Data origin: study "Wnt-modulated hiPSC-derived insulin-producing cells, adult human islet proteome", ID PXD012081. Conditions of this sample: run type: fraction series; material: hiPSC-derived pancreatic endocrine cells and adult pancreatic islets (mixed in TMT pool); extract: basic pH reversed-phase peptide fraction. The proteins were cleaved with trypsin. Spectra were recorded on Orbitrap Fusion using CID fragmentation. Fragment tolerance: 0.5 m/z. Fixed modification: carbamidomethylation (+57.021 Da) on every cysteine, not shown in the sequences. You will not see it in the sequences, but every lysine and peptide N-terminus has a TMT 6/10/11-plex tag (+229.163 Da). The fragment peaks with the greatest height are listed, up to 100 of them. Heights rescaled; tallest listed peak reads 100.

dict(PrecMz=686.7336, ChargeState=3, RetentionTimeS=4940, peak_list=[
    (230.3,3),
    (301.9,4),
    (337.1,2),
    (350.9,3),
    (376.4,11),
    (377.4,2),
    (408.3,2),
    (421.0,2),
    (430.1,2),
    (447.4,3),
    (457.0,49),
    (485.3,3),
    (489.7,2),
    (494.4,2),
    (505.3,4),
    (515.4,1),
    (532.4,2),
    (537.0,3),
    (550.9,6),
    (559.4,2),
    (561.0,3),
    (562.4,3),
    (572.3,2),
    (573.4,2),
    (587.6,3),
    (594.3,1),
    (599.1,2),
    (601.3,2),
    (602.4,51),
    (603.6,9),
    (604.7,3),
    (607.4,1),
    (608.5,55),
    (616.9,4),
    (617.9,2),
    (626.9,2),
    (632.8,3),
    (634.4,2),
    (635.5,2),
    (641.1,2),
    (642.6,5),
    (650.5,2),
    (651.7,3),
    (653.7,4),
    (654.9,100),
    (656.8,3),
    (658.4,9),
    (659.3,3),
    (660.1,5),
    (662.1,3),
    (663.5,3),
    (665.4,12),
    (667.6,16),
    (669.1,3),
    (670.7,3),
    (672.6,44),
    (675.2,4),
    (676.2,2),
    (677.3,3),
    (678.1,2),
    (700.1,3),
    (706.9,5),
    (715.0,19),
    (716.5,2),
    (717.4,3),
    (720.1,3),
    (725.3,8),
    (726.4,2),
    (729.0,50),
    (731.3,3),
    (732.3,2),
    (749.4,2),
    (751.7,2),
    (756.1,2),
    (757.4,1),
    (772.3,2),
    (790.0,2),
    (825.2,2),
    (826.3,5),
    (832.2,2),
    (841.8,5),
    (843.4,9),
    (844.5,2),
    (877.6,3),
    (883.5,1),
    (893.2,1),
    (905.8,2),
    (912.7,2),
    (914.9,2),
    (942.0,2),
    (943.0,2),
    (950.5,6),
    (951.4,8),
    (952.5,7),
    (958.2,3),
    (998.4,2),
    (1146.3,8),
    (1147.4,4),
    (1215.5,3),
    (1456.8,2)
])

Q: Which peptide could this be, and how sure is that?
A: KLPDGMDQLPEK - confident

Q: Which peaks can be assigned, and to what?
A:
608.5,b(7)²⁺
602.4,y(3)
729.0,b(9)²⁺
457.0,b(4)²⁺
672.6,b(8)²⁺
715.0,y(4)
376.4,y(1)
843.4,y(5)
603.6,y(3) M+1
1146.3,y(8)
951.4,b(5)-H2O
841.8,b(11)²⁺
826.3,y(5)-NH3
1147.4,y(8) M+1
505.3,y(2)
1215.5,b(7)
844.5,y(5) M+1
559.4,a(1)
377.4,y(1) M+1

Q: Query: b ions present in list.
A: b4, b7, b8, b9 and b11.

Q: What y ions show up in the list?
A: y1, y2, y3, y4, y5 and y8.

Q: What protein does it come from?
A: MORC family CW-type zinc finger protein 3 (MORC3, Q14149), residues 421 to 432.